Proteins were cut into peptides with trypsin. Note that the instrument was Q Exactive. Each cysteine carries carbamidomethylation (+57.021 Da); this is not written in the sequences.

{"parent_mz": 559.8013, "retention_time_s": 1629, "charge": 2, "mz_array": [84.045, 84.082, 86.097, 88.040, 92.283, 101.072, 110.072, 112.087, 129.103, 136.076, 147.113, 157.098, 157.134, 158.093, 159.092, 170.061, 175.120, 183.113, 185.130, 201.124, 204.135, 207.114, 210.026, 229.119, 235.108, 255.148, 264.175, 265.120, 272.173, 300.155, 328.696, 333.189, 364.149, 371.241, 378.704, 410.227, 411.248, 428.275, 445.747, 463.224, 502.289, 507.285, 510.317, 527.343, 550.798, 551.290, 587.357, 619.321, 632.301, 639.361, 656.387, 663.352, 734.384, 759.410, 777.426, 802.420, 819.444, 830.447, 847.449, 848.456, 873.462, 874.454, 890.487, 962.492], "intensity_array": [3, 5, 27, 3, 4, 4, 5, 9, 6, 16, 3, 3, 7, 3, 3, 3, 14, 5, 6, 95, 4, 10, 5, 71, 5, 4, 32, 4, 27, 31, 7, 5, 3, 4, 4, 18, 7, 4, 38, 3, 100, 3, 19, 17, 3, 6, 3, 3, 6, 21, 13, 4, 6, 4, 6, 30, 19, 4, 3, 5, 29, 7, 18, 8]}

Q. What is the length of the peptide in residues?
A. 9 residues.

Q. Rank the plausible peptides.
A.
- DLAYEVRPR: 99%

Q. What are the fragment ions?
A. 84.05 [imm. E-H2O] | 86.10 [imm. L/I] | 88.04 [a1+] | 112.09 [imm. R-NH3] | 136.08 [imm. Y] | 157.13 [internal LA-CO] | 158.09 [y1-NH3+] | 175.12 [y1+] | 185.13 [internal LA] | 201.12 [a2+] | 207.11 [internal AY-CO] | 229.12 [b2+] | 235.11 [internal AY] | 255.15 [y2-NH3+] | 264.18 [y4++] | 272.17 [y2+] | 300.16 [b3+] | 328.70 [y5++] | 364.15 [internal AYE] | 410.23 [y6++] | 411.25 [y3-NH3+] | 428.28 [y3+] | 445.75 [y7++] | 463.22 [b4+] | 502.29 [y8++] | 510.32 [y4-NH3+] | 527.34 [y4+] | 550.80 [prec-H2O++] | 551.29 [prec-NH3++] | 639.36 [y5-NH3+] | 656.39 [y5+] | 802.42 [y6-NH3+] | 819.44 [y6+] | 873.46 [y7-NH3+] | 890.49 [y7+]

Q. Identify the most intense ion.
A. The ion y8++ gives the peak at m/z 502.289; it corresponds to the last 8 residues (LAYEVRPR), charge 2+.